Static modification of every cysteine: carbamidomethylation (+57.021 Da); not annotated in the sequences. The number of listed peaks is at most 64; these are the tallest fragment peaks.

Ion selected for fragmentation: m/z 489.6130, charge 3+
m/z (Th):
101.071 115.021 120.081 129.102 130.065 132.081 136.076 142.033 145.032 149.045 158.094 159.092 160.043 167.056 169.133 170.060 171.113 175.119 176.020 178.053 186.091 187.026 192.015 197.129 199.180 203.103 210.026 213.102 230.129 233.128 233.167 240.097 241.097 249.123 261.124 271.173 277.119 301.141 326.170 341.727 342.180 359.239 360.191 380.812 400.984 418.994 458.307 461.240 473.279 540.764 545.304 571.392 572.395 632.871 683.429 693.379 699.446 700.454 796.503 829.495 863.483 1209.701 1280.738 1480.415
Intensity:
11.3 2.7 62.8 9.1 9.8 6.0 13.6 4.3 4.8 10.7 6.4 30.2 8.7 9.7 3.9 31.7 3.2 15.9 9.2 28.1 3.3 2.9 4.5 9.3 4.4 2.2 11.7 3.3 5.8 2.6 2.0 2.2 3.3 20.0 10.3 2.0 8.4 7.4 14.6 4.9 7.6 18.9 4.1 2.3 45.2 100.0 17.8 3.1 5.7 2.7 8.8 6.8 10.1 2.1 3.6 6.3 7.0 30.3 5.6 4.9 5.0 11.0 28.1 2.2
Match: WAQERPLINLAR
Certainty: 99%
Elemental formula: C66H107N21O17
Monoisotopic mass: 1465.8154 Da
Precursor mass error: +1.2 ppm
Bonds covered: 7 of 11
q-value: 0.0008
Precursor neutral mass: 1465.817 Da
Order taken from the database: Q3-R5, L10-A11
Identified fragments: y1+ +R = 175.119, y3+ +LA = 359.239, y4+ +N = 473.279, y6+ +LI = 699.446, y7+ +P = 796.503, y10+ +QER = 1209.701, y11+ +A = 1280.738, y1-NH3+ = 158.094, a2+ = 230.129, immonium Q = 101.071, immonium W = 159.092

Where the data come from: The peptides result from digestion with trypsin. Measured on Orbitrap Fusion. Peaks come from MaxQuant's processed lists, in which most multiply charged fragments are given as 1+.